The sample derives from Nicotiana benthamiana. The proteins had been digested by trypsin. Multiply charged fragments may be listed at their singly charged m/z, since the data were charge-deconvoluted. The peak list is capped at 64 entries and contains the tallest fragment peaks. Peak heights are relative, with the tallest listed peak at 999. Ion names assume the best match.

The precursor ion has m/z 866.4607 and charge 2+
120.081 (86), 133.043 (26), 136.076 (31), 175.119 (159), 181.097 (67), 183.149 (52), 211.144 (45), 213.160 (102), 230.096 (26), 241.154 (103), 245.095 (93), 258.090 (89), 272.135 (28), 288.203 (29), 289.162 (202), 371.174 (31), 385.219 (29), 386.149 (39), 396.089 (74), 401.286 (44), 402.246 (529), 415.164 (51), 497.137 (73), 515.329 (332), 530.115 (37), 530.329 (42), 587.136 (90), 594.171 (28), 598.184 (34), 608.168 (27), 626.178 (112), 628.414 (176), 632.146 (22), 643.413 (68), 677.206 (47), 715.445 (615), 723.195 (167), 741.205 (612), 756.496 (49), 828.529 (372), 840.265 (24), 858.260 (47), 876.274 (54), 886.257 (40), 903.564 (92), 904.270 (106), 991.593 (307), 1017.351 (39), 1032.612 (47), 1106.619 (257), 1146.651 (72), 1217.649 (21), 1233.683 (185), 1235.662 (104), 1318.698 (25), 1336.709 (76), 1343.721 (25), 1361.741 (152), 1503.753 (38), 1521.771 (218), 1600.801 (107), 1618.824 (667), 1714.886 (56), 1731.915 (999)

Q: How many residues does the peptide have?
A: 14 residues.

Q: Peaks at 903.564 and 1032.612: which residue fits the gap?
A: The separation is 129.048, consistent with glutamate (E) at residue mass 129.043.

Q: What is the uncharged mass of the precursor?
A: 1730.907 Da, found by subtracting 1.00728 from the m/z and multiplying the difference by 2.

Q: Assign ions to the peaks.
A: 175.119 [y1+]; 288.203 [y2+]; 401.286 [y3+]; 530.329 [y4+]; 643.413 [y5+]; 756.496 [y6+]; 903.564 [y7+]; 1032.612 [y8+]; 1146.651 [y9+]; 1233.683 [y10+]; 1361.741 [y11+]; 1521.771 [y12+]; 1618.824 [y13+]; 211.144 [b2+]; 371.174 [b3+]; 1343.721 [y11-H2O+]; 1503.753 [y12-H2O+]; 1600.801 [y13-H2O+]; 183.149 [a2+]; 1731.915 [precursor+]; 386.149 [PC[Carbamidomethyl]Q internal]; 120.081 [imm F]; 133.043 [imm C(cam)]

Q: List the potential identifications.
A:
1. IPC[Carbamidomethyl]QSNEFILELLR 99%